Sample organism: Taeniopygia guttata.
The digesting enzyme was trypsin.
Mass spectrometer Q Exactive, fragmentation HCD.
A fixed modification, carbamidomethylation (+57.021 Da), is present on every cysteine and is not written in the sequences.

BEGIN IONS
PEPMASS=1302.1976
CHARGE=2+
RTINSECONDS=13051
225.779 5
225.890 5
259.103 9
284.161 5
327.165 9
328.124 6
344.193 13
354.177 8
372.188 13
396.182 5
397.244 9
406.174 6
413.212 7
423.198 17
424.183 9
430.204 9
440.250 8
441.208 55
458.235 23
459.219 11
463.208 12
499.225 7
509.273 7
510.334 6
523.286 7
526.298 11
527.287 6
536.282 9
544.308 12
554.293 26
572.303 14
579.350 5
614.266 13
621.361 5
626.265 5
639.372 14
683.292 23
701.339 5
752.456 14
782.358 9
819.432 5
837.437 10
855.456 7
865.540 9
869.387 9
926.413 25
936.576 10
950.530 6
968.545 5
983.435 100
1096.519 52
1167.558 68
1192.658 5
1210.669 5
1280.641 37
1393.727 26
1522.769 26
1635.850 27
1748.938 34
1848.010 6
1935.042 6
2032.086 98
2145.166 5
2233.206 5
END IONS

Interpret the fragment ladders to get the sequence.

From precursor m/z 1302.1976 and charge 2+, the neutral mass comes to 2602.381 Da.

The y ions, taken from the C-terminus, build up from water plus a proton (19.018):
y 463.208: +444.190 = a gap (residues unknown)
y 626.265: +163.057 = Y
y 683.292: +57.027 = G
y 782.358: +99.066 = V
y 869.387: +87.029 = S
y 926.413: +57.026 = G
y 983.435: +57.022 = G
y 1096.519: +113.084 = L/I
y 1167.558: +71.039 = A
y 1280.641: +113.083 = L/I
y 1393.727: +113.086 = L/I
y 1522.769: +129.042 = E
y 1635.850: +113.081 = L/I
y 1748.938: +113.088 = L/I
y 1848.010: +99.072 = V
y 1935.042: +87.032 = S
y 2032.086: +97.044 = P
y 2145.166: +113.080 = L/I
The gap from the last y ion to the whole peptide (MH+) is 458.22, which corresponds to a gap (residues unknown)

Here is the b series, read from the N-terminus and starting from a proton (1.007):
b 259.103: +258.096 = a gap consistent with E + E
b 372.188: +113.085 = L/I
b 459.219: +87.031 = S
b 572.303: +113.084 = L/I
b 855.456: +283.153 = a gap (residues unknown)
b 968.545: +113.089 = L/I
b 1210.669: +242.124 = perhaps E + L/I, or K + N (order unknown)

Putting the steps together: [258.096 Da]LSLPSVLLELLALGGSVGY[444.190 Da]. This is not a full sequence. Leu and Ile weigh the same, so both are written L.

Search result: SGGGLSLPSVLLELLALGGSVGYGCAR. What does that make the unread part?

- SGGG: calculated 258.096, observed 258.096
- GC(cam)AR: calculated 444.190, observed 444.190
Calculated mass 2602.379 Da; observed 2602.381 Da.

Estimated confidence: almost certain, 99%
Identified fragments: 983.44 [y10]; 2032.09 [y20]; 1167.56 [y12]; 441.21 [b6-H2O]; 1096.52 [y11]; 1280.64 [y13]; 1748.94 [y17]; 1635.85 [y16]; 554.29 [b7-H2O]; 1522.77 [y15]; 1393.73 [y14]; 926.41 [y9]; 683.29 [y6]; 639.37 [internal PSVLLE]; 572.30 [b7]; 372.19 [b5]; 344.19 [a5]; 544.31 [a7]; 463.21 [y4]; 459.22 [b6]; 782.36 [y7]; 259.10 [b4]; 869.39 [y8]; 397.24 [internal LPSV]; 354.18 [b5-H2O]; 855.46 [b10]; 950.53 [b11-H2O]; 1935.04 [y19]; 1848.01 [y18]; 284.16 [internal PSV]; 626.27 [y5]; 1210.67 [b13]; 968.55 [b11]; 1192.66 [b13-H2O]; 2145.17 [y21]